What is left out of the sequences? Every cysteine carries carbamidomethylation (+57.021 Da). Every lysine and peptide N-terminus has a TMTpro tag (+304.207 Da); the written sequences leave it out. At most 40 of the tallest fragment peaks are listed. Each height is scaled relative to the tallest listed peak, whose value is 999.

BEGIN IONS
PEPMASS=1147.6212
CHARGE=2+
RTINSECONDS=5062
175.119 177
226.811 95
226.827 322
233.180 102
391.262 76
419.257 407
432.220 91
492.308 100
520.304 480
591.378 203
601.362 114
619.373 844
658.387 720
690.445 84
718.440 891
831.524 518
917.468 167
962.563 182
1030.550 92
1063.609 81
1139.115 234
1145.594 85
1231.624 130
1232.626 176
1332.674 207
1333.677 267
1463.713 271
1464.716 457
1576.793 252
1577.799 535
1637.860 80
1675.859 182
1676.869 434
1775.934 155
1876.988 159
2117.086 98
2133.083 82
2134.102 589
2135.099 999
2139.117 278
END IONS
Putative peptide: NTVVIMTSNLGSDLIQER
Assignment confidence: 0.99
PTMs: only the fixed ones
Calculated mass: 2293.2272 Da
Matched intensity: 65%
Cleavages seen: 12 of 17
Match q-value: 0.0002
Order not shown by the fragments: S8-N9, G11-D13, Q16-E17
Explained peaks: 175.119 -> y1; 391.262 -> a1; 419.257 -> b1; 432.220 -> y3; 492.308 -> a2; 520.304 -> b2; 591.378 -> a3; 601.362 -> b3-18; 619.373 -> b3; 658.387 -> y5; 690.445 -> a4; 718.440 -> b4; 831.524 -> b5; 917.468 -> y8; 962.563 -> b6; 1030.550 -> y9; 1063.609 -> b7; 1139.115 -> p-17(2+); 1231.624 -> y11; 1232.626 -> y11 M+1; 1332.674 -> y12; 1333.677 -> y12 M+1; 1463.713 -> y13; 1464.716 -> y13 M+1; 1576.793 -> y14; 1675.859 -> y15

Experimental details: The sample was digested using trypsin. These spectra were measured on Orbitrap Fusion Lumos.